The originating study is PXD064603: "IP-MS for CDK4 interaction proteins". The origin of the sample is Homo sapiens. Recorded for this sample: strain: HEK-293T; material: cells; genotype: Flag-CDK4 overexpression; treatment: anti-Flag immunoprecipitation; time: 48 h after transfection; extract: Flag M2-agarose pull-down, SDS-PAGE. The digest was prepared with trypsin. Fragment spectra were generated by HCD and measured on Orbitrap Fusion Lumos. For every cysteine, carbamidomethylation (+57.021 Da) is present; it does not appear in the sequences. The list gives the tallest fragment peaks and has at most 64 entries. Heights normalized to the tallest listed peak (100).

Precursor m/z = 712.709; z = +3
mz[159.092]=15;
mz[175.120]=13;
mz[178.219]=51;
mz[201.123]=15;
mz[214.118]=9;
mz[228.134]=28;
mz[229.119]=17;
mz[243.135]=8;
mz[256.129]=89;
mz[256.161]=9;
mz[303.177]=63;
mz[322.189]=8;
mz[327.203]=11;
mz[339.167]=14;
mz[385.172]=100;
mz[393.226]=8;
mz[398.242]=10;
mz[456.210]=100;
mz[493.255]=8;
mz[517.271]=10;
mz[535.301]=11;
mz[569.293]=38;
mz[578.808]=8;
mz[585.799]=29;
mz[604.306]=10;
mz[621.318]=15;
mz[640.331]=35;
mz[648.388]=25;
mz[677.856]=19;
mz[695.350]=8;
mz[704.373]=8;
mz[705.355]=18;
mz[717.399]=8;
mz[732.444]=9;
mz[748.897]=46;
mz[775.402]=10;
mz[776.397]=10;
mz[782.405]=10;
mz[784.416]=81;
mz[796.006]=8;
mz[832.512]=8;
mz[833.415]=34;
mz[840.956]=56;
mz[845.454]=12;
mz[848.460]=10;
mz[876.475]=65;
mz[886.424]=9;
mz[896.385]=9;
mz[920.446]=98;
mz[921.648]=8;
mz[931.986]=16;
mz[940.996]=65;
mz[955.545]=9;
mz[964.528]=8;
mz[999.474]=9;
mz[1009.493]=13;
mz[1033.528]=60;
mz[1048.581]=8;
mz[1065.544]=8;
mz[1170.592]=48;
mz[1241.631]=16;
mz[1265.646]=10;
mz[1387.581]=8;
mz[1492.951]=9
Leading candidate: (fo)-GAVEALAAALAHISGATSVDQR (fairly high)
Modified residues: formylation on the N-terminus; Molecular formula: C90H150N28O32; Monoisotopic mass: 2135.0971 Da; Share of listed intensity explained: 79%; Protein: Nucleolar RNA helicase 2 (DDX21, Q9NR30); Residues: 606-627; Organism: Homo sapiens; Precursor neutral mass: 2135.105 Da
Annotated peaks: {"175.120": "y1", "201.123": "int(IS)", "214.118": "int(AAA)", "228.134": "a3", "229.119": "int(VE)", "256.129": "b3", "303.177": "y2", "322.189": "int(LAH)", "327.203": "int(ALAA)", "385.172": "b4", "393.226": "int(ALAH)", "456.210": "b5", "517.271": "y4", "569.293": "b6", "585.799": "y11++", "604.306": "y5", "621.318": "y12++", "640.331": "b7", "677.856": "y13++", "704.373": "y14-H2O++", "705.355": "y6", "748.897": "y15++", "775.402": "y16-H2O++", "776.397": "y7", "782.405": "b9", "784.416": "y16++", "833.415": "y8", "840.956": "y17++", "876.475": "y18++", "920.446": "y9", "931.986": "y19-H2O++", "940.996": "y19++", "1033.528": "y10", "1170.592": "y11", "1241.631": "y12"}